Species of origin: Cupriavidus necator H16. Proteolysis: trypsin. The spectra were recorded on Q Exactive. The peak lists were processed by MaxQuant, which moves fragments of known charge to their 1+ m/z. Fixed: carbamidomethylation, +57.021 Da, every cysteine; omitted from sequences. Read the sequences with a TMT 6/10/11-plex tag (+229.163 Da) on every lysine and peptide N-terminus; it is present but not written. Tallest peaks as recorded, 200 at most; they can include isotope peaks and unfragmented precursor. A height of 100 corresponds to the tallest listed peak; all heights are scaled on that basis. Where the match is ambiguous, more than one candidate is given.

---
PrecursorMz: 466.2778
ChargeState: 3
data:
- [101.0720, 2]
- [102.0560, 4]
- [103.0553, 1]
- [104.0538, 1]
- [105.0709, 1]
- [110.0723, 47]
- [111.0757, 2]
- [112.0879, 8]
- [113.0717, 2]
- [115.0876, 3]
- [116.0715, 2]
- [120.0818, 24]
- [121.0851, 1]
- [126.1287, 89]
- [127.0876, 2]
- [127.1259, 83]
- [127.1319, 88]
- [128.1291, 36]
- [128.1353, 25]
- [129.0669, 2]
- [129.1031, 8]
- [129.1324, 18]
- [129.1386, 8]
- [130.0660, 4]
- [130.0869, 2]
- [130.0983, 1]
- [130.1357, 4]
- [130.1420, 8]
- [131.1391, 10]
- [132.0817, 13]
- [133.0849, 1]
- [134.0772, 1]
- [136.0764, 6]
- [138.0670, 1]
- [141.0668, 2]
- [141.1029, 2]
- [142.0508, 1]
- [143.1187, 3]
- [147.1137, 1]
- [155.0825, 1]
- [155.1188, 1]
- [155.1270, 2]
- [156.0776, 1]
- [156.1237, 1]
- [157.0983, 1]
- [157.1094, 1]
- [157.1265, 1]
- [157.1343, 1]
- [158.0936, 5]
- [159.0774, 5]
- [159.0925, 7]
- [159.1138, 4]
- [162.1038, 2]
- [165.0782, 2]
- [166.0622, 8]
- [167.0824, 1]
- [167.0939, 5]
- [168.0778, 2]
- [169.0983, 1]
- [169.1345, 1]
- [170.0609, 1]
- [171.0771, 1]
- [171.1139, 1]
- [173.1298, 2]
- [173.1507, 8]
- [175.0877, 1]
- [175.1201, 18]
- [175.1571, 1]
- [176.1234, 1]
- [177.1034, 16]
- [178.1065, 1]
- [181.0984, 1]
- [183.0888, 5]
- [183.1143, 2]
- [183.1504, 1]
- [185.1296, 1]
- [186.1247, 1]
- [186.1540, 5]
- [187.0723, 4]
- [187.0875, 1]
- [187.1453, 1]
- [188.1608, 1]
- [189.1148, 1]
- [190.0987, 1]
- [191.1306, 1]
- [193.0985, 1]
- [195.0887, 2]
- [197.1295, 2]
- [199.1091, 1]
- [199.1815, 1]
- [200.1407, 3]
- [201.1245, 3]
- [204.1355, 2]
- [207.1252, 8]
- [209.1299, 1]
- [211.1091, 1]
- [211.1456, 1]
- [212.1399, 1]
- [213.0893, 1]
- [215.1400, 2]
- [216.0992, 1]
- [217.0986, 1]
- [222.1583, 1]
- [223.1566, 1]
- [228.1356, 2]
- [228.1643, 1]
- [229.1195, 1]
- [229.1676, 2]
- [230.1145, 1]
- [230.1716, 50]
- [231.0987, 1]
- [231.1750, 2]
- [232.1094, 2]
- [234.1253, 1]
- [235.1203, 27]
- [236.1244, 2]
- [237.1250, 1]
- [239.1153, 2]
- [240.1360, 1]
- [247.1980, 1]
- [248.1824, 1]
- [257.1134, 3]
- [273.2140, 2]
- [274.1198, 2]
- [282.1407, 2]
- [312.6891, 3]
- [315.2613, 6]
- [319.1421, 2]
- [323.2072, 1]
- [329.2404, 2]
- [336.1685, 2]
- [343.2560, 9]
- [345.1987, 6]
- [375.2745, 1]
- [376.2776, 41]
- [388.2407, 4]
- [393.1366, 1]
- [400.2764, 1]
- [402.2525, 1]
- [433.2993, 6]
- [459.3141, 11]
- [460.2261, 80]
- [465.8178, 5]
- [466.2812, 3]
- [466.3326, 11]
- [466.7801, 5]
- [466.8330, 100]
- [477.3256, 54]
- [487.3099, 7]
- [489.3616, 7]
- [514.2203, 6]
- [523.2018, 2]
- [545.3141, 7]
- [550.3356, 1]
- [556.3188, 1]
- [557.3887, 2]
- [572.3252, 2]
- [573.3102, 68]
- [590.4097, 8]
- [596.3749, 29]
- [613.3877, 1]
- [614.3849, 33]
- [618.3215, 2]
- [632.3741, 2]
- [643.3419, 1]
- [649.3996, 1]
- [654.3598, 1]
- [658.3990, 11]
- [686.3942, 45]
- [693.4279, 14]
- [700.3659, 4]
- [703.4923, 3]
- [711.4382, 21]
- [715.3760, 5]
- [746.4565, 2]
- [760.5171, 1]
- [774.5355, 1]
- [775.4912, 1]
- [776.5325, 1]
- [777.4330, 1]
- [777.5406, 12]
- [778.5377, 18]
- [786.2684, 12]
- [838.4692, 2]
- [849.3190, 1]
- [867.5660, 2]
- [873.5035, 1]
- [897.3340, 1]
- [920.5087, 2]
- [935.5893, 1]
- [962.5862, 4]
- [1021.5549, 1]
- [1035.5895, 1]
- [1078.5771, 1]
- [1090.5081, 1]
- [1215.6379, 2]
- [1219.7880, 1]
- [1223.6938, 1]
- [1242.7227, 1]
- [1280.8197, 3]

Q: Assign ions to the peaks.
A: 376.28 -> y1 +K; 477.33 -> y2 +T; 614.38 -> y3 +H; 711.44 -> y4 +P; 345.20 -> b1 +D; 460.23 -> b2 +D; 573.31 -> b3 +L; 686.39 -> b4 +L; 920.51 -> b6 +PH; 1021.55 -> b7 +T; 459.31 -> y2-H2O; 596.37 -> y3-H2O; 693.43 -> y4-H2O; 545.31 -> a3; 658.40 -> a4; 466.28 -> precursor+++; 183.15 -> int LP-CO; 201.12 -> int DL-CO; 207.13 -> int PH-CO; 211.15 -> int LP; 229.12 -> int DL; 235.12 -> int PH; 239.12 -> int HT; 336.17 -> int PHT; 110.07 -> H immonium; 230.17 -> tag ion; 126.13 -> tag reporter; 127.13 -> tag reporter; 127.13 -> tag reporter; 128.13 -> tag reporter; 128.14 -> tag reporter; 129.13 -> tag reporter; 129.14 -> tag reporter; 130.14 -> tag reporter; 130.14 -> tag reporter; 131.14 -> tag reporter; 111.08 -> H immonium iso1; 231.18 -> tag ion iso1; 236.12 -> int PH iso1; 237.13 -> int PH iso2

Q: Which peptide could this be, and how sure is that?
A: DDLLPHTK, almost certain, 99%